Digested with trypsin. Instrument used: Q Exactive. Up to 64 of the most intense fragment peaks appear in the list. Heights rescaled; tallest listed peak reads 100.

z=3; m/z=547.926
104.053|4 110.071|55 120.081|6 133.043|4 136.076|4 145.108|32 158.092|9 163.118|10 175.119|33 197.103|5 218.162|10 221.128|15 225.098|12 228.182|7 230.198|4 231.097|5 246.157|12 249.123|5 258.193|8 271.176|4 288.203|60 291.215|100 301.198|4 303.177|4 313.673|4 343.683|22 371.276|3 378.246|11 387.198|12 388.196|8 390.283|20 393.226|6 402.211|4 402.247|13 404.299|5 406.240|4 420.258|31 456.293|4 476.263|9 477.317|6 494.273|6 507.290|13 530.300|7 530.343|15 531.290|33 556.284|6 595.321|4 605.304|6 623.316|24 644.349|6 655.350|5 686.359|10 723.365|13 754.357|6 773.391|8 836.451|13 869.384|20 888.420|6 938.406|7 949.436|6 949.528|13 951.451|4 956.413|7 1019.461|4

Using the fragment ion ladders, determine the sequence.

Taking the precursor at m/z 547.926 with its charge of 3+, we get a neutral mass of 1640.756 Da.

y series read C-terminus first; origin at water plus a proton (19.018):
y1 291.215: +272.197 = K(+144.10)
y2 420.258: +129.043 = E
y4 686.359: +266.101 = a gap that could be E + H
y5 773.391: +87.032 = S
y6 888.420: +115.029 = D
y7 1019.461: +131.041 = M
Step from the last y ion to MH+: 622.30 = an unresolved gap

b ions: N-terminus first, starting mass one proton (1.007):
b1 246.157: +245.150 = T with the terminal +144.10
b2 393.226: +147.069 = F
b3 494.273: +101.047 = T
b4 623.316: +129.043 = E
b5 754.357: +131.041 = M
b6 869.384: +115.027 = D
b7 956.413: +87.029 = S

These singly charged ions give only part of the sequence: [iTRAQ4plex]-TFTEMDS[266.101]EK[iTRAQ4plex].

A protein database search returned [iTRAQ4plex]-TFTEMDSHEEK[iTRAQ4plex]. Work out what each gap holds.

The gap of 266.101 is HE, calculated 266.102.
Whole peptide: calculated 1640.760 Da, measured 1640.756.

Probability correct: 99%
Fragment ions:
mz,ion
291.22,y1
110.07,immonium H
531.29,y3-H2O
145.11,tag ion
420.26,y2
623.32,b4
343.68,y4 2+
869.38,b6
221.13,FT-CO internal
402.25,y2-H2O
225.10,SH internal
246.16,b1
387.20,y5 2+
686.36,y4
218.16,a1
476.26,b3-H2O
773.39,y5
956.41,b7
938.41,b7-H2O
393.23,b2
605.30,b4-H2O
120.08,immonium F
494.27,b3
754.36,b5
888.42,y6
197.10,SH-CO internal
249.12,FT internal
231.10,TE internal
595.32,a4
104.05,immonium M
1019.46,y7